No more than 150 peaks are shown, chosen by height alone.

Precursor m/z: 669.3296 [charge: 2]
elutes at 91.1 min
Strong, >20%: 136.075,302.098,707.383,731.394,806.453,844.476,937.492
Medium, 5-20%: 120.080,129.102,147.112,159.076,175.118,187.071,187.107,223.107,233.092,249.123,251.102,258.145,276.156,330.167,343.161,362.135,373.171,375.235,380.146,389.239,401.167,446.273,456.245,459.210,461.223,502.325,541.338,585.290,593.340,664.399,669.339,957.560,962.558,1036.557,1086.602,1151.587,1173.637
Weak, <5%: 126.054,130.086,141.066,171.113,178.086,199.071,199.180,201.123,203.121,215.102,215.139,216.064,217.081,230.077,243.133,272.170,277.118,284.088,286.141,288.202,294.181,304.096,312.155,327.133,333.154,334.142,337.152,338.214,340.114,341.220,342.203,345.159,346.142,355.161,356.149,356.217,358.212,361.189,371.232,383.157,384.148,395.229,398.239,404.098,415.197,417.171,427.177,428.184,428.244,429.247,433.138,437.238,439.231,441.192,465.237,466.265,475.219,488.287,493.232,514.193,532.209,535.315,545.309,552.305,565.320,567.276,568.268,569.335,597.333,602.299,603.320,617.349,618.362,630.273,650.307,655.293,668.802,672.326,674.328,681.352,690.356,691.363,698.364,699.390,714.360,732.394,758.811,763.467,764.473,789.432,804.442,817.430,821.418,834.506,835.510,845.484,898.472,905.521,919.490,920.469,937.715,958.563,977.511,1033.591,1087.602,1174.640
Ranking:
1) DADVMVNFASLR - 0.99
Calculated monoisotopic mass: 1336.6445 Da
Precursor error: +0.1 ppm
Peaks accounted for: y1+ (175.118) | y2+ (288.202) | y3+ (375.235) | y4+ (446.273) | y5+ (593.340) | y6+ (707.383) | y7+ (806.453) | y8+ (937.492) | y9+ (1036.557) | y10+ (1151.587) | b2+ (187.071) | b3+ (302.098) | b4+ (401.167) | b5+ (532.209) | y3-NH3+ (358.212) | y6-NH3+ (690.356) | y7-NH3+ (789.432) | y8-H2O+ (919.490) | y8-NH3+ (920.469) | b3-H2O+ (284.088) | b4-H2O+ (383.157) | b5-H2O+ (514.193) | a2+ (159.076) | a4+ (373.171) | int(DV-CO) (187.107) | int(SL) (201.123) | int(DV) (215.102) | int(ADV) (286.141) | int(NFA) (333.154) | int(MVN) (345.159) | int(DVM) (346.142) | int(VNF) (361.189) | F immonium (120.080) | y6-NH3+ M+1 (691.363)
Likely also present: YSELLNDILEK [z=2] - y1+ (147.112) | b2+ (251.102) | y2+ (276.156) | b3+ (380.146) | y3+ (389.239) | b4+ (493.232) | y4+ (502.325) | y5+ (617.349) | y6+ (731.394) | y7+ (844.476) | y8+ (957.560) | y9+ (1086.602) | y10+ (1173.637)

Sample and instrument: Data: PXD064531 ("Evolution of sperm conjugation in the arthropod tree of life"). Sample conditions: organism: Cuerna striata; material: spermatostyles (pooled from several males); extract: SDS-PAGE gel slice, in-gel tryptic digest; fraction: gel slice 2. Proteins were subjected to digestion with trypsin. Acquired on Orbitrap Fusion Lumos.